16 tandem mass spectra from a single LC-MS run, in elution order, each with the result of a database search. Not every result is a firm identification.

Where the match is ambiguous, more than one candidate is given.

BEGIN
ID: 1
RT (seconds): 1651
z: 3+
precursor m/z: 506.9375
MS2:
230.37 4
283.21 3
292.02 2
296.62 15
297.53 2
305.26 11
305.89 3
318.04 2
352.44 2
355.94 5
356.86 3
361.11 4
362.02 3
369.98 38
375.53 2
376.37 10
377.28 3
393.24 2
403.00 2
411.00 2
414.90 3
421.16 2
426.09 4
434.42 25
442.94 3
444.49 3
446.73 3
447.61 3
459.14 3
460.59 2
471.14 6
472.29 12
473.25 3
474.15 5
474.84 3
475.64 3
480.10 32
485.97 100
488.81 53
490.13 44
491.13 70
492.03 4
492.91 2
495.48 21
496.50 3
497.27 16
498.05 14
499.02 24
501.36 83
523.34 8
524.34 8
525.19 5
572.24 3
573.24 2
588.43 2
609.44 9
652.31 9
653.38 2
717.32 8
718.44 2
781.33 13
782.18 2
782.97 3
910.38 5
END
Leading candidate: K[TMT6plex]NHEEEM[Oxidation]K[TMT6plex], uncertain, 45% or [TMT6plex]-KNHEEEM[Oxidation]K[TMT6plex], outside chance, 35%
Too few site-determining ions to place the modification firmly.
Fragment assignments for the leading candidate: 376.37 = y1, 523.34 = y2, 652.31 = y3, 781.33 = y4, 910.38 = y5, 524.34 = y6²⁺, 472.29 = b2, 609.44 = b3, 305.26 = b3²⁺, 369.98 = b4²⁺, 434.42 = b5²⁺, 499.02 = b6²⁺, 501.36 = p-H2O³⁺, 377.28 = y1+i, 473.25 = b2+i, 653.38 = y3+i, 782.18 = y4+i

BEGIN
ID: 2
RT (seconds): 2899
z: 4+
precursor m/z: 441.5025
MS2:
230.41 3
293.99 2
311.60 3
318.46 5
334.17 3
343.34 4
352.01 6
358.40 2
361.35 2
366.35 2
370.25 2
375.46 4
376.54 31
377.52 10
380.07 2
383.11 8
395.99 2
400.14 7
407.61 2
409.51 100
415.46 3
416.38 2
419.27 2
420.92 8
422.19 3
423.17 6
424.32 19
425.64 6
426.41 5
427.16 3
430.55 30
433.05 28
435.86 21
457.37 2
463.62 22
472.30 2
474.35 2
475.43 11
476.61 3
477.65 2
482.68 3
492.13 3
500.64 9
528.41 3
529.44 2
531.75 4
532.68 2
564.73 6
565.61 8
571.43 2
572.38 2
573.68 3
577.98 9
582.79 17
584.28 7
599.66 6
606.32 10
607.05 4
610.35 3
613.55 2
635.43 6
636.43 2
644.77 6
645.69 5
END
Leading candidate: RVEQK[TMT6plex]EEC[Carbamidomethyl]VK[TMT6plex], probable, 90%
PTMs: a TMT 6/10/11-plex tag on K5, carbamidomethylation on C8 and a TMT 6/10/11-plex tag on K10 | Formula: C69[13C]8H133N19[15N]2O23S | Monoisotopic mass: 1761.9813 Da | Error: -0.2 ppm | Intensity explained: 31%
Fragment assignments: 376.54 = y1, 475.43 = y2, 635.43 = y3, 383.11 = y4²⁺, 435.86 = b5²⁺, 500.64 = b6²⁺, 430.55 = b8³⁺, 463.62 = b9³⁺, 377.52 = y1+i, 476.61 = y2+i, 636.43 = y3+i

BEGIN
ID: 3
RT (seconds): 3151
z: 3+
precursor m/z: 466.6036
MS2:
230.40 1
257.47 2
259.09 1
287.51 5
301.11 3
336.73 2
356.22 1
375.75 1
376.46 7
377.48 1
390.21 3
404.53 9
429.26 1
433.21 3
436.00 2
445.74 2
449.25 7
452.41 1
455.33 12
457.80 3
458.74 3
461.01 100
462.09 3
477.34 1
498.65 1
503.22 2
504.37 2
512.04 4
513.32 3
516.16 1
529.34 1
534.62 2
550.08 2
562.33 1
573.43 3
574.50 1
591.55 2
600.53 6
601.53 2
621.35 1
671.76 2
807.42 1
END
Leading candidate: no reliable match

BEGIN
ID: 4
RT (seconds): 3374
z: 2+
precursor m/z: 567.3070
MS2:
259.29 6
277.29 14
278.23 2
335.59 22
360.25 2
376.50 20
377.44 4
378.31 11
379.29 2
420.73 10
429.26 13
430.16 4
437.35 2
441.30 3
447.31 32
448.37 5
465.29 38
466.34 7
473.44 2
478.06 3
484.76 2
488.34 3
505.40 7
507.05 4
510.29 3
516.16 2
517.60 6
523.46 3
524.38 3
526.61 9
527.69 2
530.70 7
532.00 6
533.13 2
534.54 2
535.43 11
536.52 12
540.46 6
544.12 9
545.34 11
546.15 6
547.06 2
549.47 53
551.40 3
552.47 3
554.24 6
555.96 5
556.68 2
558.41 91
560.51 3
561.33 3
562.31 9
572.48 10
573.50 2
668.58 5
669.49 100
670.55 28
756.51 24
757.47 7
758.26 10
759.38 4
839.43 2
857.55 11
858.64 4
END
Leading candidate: M[Oxidation]ETSPPVK[TMT6plex], secure, 98%
PTMs: oxidation on M1 and a TMT 6/10/11-plex tag on K8 | Formula: C46[13C]4H85N10[15N]O16S | Monoisotopic mass: 1132.6001 Da | Error: -0.6 ppm | Intensity explained: 68%
Fragment assignments: 376.50 = y1, 572.48 = y3, 669.49 = y4, 335.59 = y4²⁺, 756.51 = y5, 857.55 = y6, 429.26 = y6²⁺, 277.29 = b2, 378.31 = b3, 465.29 = b4, 562.31 = b5, 758.26 = b7, 259.29 = b2-H2O, 360.25 = b3-H2O, 447.31 = b4-H2O, 558.41 = p-H2O²⁺, 377.44 = y1+i, 379.29 = b3+i, 448.37 = b4-H2O+i, 466.34 = b4+i, 573.50 = y3+i, 670.55 = y4+i, 757.47 = y5+i, 759.38 = b7+i, 858.64 = y6+i

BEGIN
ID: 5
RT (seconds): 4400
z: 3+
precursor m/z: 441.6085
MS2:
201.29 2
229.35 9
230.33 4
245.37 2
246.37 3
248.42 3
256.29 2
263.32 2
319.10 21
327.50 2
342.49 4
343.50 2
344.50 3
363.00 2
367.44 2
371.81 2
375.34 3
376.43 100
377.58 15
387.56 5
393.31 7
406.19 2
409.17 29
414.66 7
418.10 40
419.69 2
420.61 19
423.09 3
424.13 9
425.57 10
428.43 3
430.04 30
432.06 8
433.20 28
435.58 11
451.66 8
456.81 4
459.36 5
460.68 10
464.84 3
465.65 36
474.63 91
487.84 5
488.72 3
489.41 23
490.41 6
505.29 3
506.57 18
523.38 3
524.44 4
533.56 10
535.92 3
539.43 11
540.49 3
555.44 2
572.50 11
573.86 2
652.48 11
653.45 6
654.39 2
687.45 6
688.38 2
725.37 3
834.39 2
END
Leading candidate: K[TMT6plex]TLDM[Oxidation]IK[TMT6plex], uncertain, 40%
Fragment assignments: 489.41 = y2, 319.10 = y3²⁺, 433.20 = y5²⁺, 459.36 = b2, 572.50 = b3, 687.45 = b4, 344.50 = b4²⁺, 418.10 = b5²⁺, 474.63 = b6²⁺, 555.44 = b3-NH3, 465.65 = b6-H2O²⁺, 376.43 = y1 or y4²⁺, 490.41 = y2+i, 688.38 = b4+i

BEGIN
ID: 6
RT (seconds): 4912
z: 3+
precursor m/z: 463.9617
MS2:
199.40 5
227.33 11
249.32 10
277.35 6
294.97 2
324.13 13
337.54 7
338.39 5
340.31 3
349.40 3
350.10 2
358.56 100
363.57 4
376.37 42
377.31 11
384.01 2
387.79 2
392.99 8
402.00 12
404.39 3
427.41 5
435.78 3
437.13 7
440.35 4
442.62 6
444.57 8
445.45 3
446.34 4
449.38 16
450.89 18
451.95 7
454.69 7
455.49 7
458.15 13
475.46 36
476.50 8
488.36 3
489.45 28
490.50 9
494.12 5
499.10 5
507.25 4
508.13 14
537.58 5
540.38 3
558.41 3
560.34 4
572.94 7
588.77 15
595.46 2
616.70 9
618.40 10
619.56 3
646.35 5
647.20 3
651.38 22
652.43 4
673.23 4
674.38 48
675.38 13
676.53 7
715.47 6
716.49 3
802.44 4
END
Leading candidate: LSK[TMT6plex]DELVK[TMT6plex], probable, 95%
PTMs: a TMT 6/10/11-plex tag on K3 and a TMT 6/10/11-plex tag on K8 | Formula: C57[13C]8H114N12[15N]2O18 | Monoisotopic mass: 1388.8645 Da | Error: -0.9 ppm | Intensity explained: 24%
Fragment assignments: 376.37 = y1, 475.46 = y2, 558.41 = b3, 802.44 = b5, 402.00 = b5²⁺, 508.13 = b7²⁺, 392.99 = b5-H2O²⁺, 449.38 = b6-H2O²⁺, 377.31 = y1+i, 476.50 = y2+i

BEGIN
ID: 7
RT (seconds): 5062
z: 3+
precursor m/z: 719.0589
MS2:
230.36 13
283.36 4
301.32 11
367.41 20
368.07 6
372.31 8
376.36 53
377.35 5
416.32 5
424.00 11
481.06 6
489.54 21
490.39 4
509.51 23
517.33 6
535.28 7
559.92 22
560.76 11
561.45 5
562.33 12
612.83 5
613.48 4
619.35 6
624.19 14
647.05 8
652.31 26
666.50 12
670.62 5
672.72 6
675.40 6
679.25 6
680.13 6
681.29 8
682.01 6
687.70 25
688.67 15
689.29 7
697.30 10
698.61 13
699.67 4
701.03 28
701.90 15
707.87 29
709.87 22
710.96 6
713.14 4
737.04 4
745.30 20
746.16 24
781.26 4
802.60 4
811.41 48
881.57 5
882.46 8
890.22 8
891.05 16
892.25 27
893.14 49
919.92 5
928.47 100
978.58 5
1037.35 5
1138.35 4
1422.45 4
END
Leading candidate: NSVAYMDQQTGNLK[TMT6plex]K[TMT6plex], secure, 99%
PTMs: a TMT 6/10/11-plex tag on K14 and a TMT 6/10/11-plex tag on K15 | Formula: C87[13C]8H157N23[15N]2O29S | Monoisotopic mass: 2154.1509 Da | Error: +1.8 ppm | Intensity explained: 44%
Fragment assignments: 376.36 = y1, 367.41 = y2²⁺, 424.00 = y3²⁺, 481.06 = y4²⁺, 509.51 = y5²⁺, 559.92 = y6²⁺, 624.19 = y7²⁺, 811.41 = y10²⁺, 928.47 = y12²⁺, 619.35 = y12³⁺, 652.31 = y13³⁺, 681.29 = y14³⁺, 301.32 = b3, 372.31 = b4, 666.50 = b6, 781.26 = b7, 283.36 = b3-H2O, 517.33 = b5-H2O, 377.35 = y1+i

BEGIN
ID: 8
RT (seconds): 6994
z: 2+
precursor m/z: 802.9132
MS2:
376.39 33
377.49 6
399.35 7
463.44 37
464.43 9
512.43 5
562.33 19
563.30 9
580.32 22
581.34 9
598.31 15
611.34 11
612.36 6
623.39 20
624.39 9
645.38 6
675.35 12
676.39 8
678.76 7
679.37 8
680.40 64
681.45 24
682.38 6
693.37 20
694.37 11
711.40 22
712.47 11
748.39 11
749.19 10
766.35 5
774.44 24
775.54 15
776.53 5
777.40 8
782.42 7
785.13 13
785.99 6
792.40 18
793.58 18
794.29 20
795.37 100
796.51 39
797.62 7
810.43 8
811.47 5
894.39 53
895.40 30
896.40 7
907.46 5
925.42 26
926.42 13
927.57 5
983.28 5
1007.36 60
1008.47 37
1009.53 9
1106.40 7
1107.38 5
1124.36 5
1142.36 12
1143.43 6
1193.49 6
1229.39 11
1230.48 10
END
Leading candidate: FTYSVLVDGC[Carbamidomethyl]SK[TMT6plex], secure, 99%
PTMs: carbamidomethylation on C10 and a TMT 6/10/11-plex tag on K12 | Formula: C69[13C]4H114N15[15N]O22S | Monoisotopic mass: 1603.8119 Da | Error: -0.0 ppm | Intensity explained: 73%
Fragment assignments: 376.39 = y1, 463.44 = y2, 623.39 = y3, 680.40 = y4, 795.37 = y5, 894.39 = y6, 1007.36 = y7, 1193.49 = y9, 598.31 = b5, 711.40 = b6, 810.43 = b7, 925.42 = b8, 1142.36 = b10, 1229.39 = b11, 777.40 = y5-H2O, 580.32 = b5-H2O, 693.37 = b6-H2O, 792.40 = b7-H2O, 907.46 = b8-H2O, 782.42 = a7, 377.49 = y1+i, 464.43 = y2+i, 581.34 = b5-H2O+i, 624.39 = y3+i, 681.45 = y4+i, 694.37 = b6-H2O+i, 712.47 = b6+i, 796.51 = y5+i, 811.47 = b7+i, 895.40 = y6+i, 926.42 = b8+i, 1008.47 = y7+i, 1143.43 = b10+i, 1230.48 = b11+i

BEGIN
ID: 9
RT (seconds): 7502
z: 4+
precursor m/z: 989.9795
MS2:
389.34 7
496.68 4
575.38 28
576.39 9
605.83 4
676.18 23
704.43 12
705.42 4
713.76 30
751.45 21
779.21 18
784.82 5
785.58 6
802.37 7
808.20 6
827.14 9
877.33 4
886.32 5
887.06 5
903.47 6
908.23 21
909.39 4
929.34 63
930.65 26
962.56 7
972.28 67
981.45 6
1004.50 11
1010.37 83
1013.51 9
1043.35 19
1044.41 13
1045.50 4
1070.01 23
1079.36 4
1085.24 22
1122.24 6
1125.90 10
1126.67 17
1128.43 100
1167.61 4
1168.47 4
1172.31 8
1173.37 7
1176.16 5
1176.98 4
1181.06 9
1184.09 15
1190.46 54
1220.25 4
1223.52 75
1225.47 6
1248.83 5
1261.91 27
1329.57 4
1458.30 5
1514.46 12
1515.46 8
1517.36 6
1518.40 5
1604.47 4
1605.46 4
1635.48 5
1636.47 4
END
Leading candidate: [TMT6plex]-GLPHN[Deamidated]QDFPAHENQPLLLTSGC[Carbamidomethyl]QENPQEWVDR, uncertain, 55% or [TMT6plex]-GLPHNQ[Deamidated]DFPAHENQPLLLTSGC[Carbamidomethyl]QENPQEWVDR, outside chance, 15% or [TMT6plex]-GLPHNQDFPAHENQPLLLTSGC[Carbamidomethyl]QENPQEWVDR at M+1, outside chance, 10% or [TMT6plex]-GLPHNQDFPAHEN[Deamidated]QPLLLTSGC[Carbamidomethyl]QENPQEWVDR, outside chance, 10%
The extra dalton could be deamidation or an isotope peak.
Fragment assignments for the leading candidate: 389.34 = y3, 575.38 = y4, 704.43 = y5, 929.34 = y7, 1043.35 = y8, 877.33 = b6, 1013.51 = b16²⁺, 676.18 = b16³⁺, 1070.01 = b17²⁺, 713.76 = b17³⁺, 751.45 = b18³⁺, 972.28 = b24³⁺, 1010.37 = b25³⁺, 1085.24 = b27³⁺, 1128.43 = b28³⁺, 1190.46 = b29³⁺, 1223.52 = b30³⁺, 1261.91 = b31³⁺, 908.23 = b14²⁺ or y23³⁺, 1004.50 = b16-H2O²⁺ or b25-H2O³⁺, 1126.67 = b18²⁺ or y19-H2O²⁺, 576.39 = y4+i, 705.42 = y5+i, 1044.41 = y8+i

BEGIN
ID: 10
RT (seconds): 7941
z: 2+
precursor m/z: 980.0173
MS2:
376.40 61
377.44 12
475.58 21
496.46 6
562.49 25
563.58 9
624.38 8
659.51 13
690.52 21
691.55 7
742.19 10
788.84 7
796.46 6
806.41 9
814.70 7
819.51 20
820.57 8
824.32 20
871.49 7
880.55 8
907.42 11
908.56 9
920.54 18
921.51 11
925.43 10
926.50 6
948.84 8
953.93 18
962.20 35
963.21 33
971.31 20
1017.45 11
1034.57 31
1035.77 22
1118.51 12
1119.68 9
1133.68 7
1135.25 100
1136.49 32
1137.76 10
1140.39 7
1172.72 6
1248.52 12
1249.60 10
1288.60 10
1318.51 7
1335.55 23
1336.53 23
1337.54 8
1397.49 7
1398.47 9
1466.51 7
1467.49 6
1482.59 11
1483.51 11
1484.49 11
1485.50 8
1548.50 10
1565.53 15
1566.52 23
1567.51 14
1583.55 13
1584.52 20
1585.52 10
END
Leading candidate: EALYFSLTNTEQSVK[TMT6plex], secure, 99%
PTMs: a TMT 6/10/11-plex tag on K15 | Formula: C85[13C]4H140N19[15N]O29 | Monoisotopic mass: 1958.0200 Da | Error: +0.0 ppm | Intensity explained: 63%
Fragment assignments: 376.40 = y1, 475.58 = y2, 562.49 = y3, 690.52 = y4, 819.51 = y5, 920.54 = y6, 1034.57 = y7, 1135.25 = y8, 1248.52 = y9, 1335.55 = y10, 1482.59 = y11, 742.19 = y11²⁺, 624.38 = b5, 824.32 = b7, 925.43 = b8, 1140.39 = b10, 1397.49 = b12, 1484.49 = b13, 1583.55 = b14, 1118.51 = y8-NH3, 806.41 = b7-H2O, 907.42 = b8-H2O, 1466.51 = b13-H2O, 796.46 = a7, 971.31 = p-H2O²⁺, 377.44 = y1+i, 563.58 = y3+i, 691.55 = y4+i, 820.57 = y5+i, 921.51 = y6+i, 926.50 = b8+i, 1119.68 = y8-NH3+i, 1249.60 = y9+i, 1336.53 = y10+i, 1467.49 = b13-H2O+i, 1483.51 = y11+i, 1485.50 = b13+i

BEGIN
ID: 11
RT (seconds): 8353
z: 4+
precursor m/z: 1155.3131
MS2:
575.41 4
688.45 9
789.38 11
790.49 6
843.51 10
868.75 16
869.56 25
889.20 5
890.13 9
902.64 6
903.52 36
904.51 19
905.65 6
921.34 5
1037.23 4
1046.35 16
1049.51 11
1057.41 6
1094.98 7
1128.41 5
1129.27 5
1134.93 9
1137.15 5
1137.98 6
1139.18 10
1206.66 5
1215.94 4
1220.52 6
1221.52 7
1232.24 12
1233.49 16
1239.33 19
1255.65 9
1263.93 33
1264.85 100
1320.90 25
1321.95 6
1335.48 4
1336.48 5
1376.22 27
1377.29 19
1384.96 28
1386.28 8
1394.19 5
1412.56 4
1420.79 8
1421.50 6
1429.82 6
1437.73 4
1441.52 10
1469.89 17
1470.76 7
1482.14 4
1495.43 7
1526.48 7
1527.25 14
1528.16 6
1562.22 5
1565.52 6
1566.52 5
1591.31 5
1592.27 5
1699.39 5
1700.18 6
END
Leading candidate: [TMT6plex]-TPFITNPGYDTENGIQLPGTTHQQPSVGQQM[Oxidation]IFEEHGFR at M+1, favoured, 70% or [TMT6plex]-TPFITNPGYDTEN[Deamidated]GIQLPGTTHQQPSVGQQM[Oxidation]IFEEHGFR, outside chance, 10%
Fragment assignments for the leading candidate: 921.34 = y7, 1437.73 = y11, 1263.93 = y22²⁺, 843.51 = y22³⁺, 1320.90 = y23²⁺, 1384.96 = y24²⁺, 1441.52 = y25²⁺, 1469.89 = y26²⁺, 1699.39 = y30²⁺, 1239.33 = y33³⁺, 575.41 = b3, 688.45 = b4, 789.38 = b5, 903.52 = b6, 1057.41 = b8, 1220.52 = b9, 1046.35 = b17²⁺, 1562.22 = b27²⁺, 790.49 = b5+i, 904.51 = b6+i

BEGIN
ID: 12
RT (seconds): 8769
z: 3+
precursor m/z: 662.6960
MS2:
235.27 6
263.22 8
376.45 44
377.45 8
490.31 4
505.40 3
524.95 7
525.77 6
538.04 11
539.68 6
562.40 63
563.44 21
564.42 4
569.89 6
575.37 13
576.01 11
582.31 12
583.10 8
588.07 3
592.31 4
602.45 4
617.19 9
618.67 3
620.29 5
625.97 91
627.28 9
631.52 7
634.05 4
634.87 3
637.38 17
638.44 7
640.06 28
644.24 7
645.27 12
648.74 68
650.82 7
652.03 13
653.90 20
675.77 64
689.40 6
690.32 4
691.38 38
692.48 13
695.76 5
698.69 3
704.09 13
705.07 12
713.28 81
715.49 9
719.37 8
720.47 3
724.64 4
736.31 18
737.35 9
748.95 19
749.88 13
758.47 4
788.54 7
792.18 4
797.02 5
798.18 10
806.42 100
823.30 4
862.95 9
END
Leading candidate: DFINFVSDK[TMT6plex]EWK[TMT6plex], secure, 99%
PTMs: a TMT 6/10/11-plex tag on K9 and a TMT 6/10/11-plex tag on K12 | Formula: C88[13C]8H142N18[15N]2O25 | Monoisotopic mass: 1985.0664 Da | Error: -0.1 ppm | Intensity explained: 59%
Fragment assignments: 376.45 = y1, 562.40 = y2, 691.38 = y3, 625.97 = y6²⁺, 675.77 = y7²⁺, 748.95 = y8²⁺, 862.95 = y10²⁺, 263.22 = b2, 490.31 = b4, 637.38 = b5, 736.31 = b6, 823.30 = b7, 648.74 = b9²⁺, 713.28 = b10²⁺, 620.29 = b5-NH3, 704.09 = b10-H2O²⁺, 377.45 = y1+i, 563.44 = y2+i, 638.44 = b5+i, 692.48 = y3+i, 737.35 = b6+i

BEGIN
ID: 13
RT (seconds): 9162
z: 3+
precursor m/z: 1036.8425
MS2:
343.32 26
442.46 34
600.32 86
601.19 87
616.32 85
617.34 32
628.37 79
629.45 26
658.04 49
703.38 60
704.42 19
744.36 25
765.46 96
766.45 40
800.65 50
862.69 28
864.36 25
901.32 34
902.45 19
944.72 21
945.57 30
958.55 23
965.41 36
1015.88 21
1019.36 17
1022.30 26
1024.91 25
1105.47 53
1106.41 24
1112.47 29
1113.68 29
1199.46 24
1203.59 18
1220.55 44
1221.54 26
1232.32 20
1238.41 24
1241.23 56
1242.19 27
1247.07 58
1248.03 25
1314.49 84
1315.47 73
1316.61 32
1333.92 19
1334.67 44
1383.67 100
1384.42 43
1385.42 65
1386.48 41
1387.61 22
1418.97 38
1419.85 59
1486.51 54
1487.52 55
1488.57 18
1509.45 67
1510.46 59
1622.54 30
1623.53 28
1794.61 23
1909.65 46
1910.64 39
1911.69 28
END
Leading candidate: [TMT6plex]-TGLDSPTGFDSSDITAN[Deamidated]SFTVHWVAPR, probable, 95%
PTMs: a TMT 6/10/11-plex tag on the N-terminus and deamidation on N17 | Formula: C135[13C]4H207N34[15N]O46 | Monoisotopic mass: 3107.5039 Da | Error: +0.6 ppm | Intensity explained: 78%
Fragment assignments: 343.32 = y3, 442.46 = y4, 628.37 = y5, 765.46 = y6, 864.36 = y7, 965.41 = y8, 1112.47 = y9, 1199.46 = y10, 600.32 = y10²⁺, 1314.49 = y11, 658.04 = y11²⁺, 1385.42 = y12, 1486.51 = y13, 744.36 = y13²⁺, 800.65 = y14²⁺, 944.72 = y17²⁺, 1203.59 = y22²⁺, 1247.07 = y23²⁺, 616.32 = b4, 703.38 = b5, 958.55 = b8, 1105.47 = b9, 1220.55 = b10, 1509.45 = b13, 1622.54 = b14, 862.69 = b15²⁺, 1794.61 = b16, 1909.65 = b17, 1241.23 = b22²⁺, 1333.92 = b23²⁺, 1383.67 = b24²⁺, 1418.97 = b25²⁺, 901.32 = b7 or y16²⁺, 1238.41 = y23-H2O²⁺ or y23-NH3²⁺, 617.34 = b4+i, 629.45 = y5+i, 704.42 = b5+i, 766.45 = y6+i, 1106.41 = b9+i, 1221.54 = b10+i, 1315.47 = y11+i, 1386.48 = y12+i, 1487.52 = y13+i, 1510.46 = b13+i, 1623.53 = b14+i, 1910.64 = b17+i

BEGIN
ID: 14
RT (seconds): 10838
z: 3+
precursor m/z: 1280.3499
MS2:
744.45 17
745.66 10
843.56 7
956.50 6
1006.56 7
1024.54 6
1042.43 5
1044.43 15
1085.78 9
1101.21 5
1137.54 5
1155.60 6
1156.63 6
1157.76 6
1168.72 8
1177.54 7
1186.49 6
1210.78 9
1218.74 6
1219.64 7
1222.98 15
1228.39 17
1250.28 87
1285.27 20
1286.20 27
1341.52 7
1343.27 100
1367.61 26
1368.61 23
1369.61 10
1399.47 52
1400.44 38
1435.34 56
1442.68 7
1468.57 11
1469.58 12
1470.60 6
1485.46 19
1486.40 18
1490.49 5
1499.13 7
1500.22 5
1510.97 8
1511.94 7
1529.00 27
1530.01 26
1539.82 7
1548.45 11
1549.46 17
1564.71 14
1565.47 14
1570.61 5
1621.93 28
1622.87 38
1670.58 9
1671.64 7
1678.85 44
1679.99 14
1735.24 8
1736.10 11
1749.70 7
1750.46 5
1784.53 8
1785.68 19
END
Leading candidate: SSPVIIDASTAIDAPSNLRFLTTTPNSLLVSWQAPR, secure, 99%
PTMs: none | Formula: C171H276N46O54 | Monoisotopic mass: 3838.0265 Da | Error: +0.4 ppm | Intensity explained: 40%
Fragment assignments: 744.45 = y6, 843.56 = y7, 956.50 = y8, 1367.61 = y12, 1468.57 = y13, 1044.43 = y18²⁺, 1157.76 = y20²⁺, 1399.47 = y25²⁺, 1485.46 = y27²⁺, 1529.00 = y28²⁺, 1564.71 = y29²⁺, 1678.85 = y31²⁺, 1735.24 = y32²⁺, 1042.43 = b11, 1155.60 = b12, 1341.52 = b14, 1499.13 = b29²⁺, 1548.45 = b30²⁺, 1024.54 = b11-H2O, 1137.54 = b12-H2O, 1622.87 = b17-NH3, 1285.27 = y23²⁺ or b25²⁺, 1621.93 = y30²⁺ or b17-H2O, 1368.61 = y12+i, 1469.58 = y13+i

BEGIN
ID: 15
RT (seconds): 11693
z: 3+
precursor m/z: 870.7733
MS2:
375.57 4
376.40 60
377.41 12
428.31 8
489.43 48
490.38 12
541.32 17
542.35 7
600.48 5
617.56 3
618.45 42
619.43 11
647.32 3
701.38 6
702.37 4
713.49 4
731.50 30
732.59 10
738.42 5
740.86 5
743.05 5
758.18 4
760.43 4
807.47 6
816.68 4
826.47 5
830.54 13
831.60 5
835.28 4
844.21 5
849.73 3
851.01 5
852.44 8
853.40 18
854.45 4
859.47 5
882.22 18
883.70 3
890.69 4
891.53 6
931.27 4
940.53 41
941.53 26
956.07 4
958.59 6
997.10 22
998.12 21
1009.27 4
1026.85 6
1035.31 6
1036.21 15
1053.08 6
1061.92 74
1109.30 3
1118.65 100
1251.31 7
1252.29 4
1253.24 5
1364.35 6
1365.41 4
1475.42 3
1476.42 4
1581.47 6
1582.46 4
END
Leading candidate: DLQAIC[Carbamidomethyl]GLSC[Carbamidomethyl]DELSSMVLELK[TMT6plex], secure, 99%
PTMs: carbamidomethylation on C6, carbamidomethylation on C10 and a TMT 6/10/11-plex tag on K21 | Formula: C107[13C]4H189N26[15N]O38S3 | Monoisotopic mass: 2609.2954 Da | Error: +1.0 ppm | Intensity explained: 59%
Fragment assignments: 376.40 = y1, 489.43 = y2, 618.45 = y3, 731.50 = y4, 830.54 = y5, 428.31 = b4, 541.32 = b5, 701.38 = b6, 958.59 = b9, 617.56 = b11²⁺, 997.10 = b18²⁺, 1061.92 = b19²⁺, 600.48 = y3-H2O, 713.49 = y4-H2O, 853.40 = b8-H2O, 882.22 = b16-H2O²⁺, 940.53 = b17²⁺ or b9-H2O, 377.41 = y1+i, 490.38 = y2+i, 542.35 = b5+i, 619.43 = y3+i, 732.59 = y4+i, 831.60 = y5+i

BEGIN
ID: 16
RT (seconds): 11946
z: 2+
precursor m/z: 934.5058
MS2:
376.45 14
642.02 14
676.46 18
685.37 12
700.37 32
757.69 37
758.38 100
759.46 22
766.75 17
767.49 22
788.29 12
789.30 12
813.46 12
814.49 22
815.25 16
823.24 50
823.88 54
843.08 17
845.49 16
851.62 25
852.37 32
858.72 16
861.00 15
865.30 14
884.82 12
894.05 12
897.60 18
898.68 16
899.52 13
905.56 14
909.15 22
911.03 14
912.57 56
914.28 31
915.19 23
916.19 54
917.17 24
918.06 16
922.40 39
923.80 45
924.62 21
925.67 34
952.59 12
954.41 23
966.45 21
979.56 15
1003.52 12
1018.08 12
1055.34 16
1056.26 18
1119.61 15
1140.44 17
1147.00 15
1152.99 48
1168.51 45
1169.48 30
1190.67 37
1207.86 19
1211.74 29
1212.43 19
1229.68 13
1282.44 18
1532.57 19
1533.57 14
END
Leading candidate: [TMT6plex]-LTGPAGDLTLNSYLGF, favoured, 65%
Fragment assignments: 700.37 = y6, 914.28 = y8, 954.41 = b8, 1055.34 = b9, 1168.51 = b10, 1282.44 = b11, 1532.57 = b13, 823.24 = b7-H2O, 813.46 = y7 or a7, 925.67 = p-H2O²⁺, 915.19 = y8+i, 1169.48 = b10+i, 1533.57 = b13+i

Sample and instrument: Sample from Mus musculus. The study looks for cell-surface interaction partners of the glycan binding protein galectin-1 in mouse myoblasts, since these interactions influence myogenic differentiation. A proximity labeling (APEX) galectin-1 construct biotinylated nearby proteins, which were enriched on streptavidin and quantified by TMT-multiplexed LC-MS/MS. Cleaved with trypsin. Data were collected with CID fragmentation on Orbitrap Fusion. Fragment masses are of low resolution, good to about 0.5 m/z.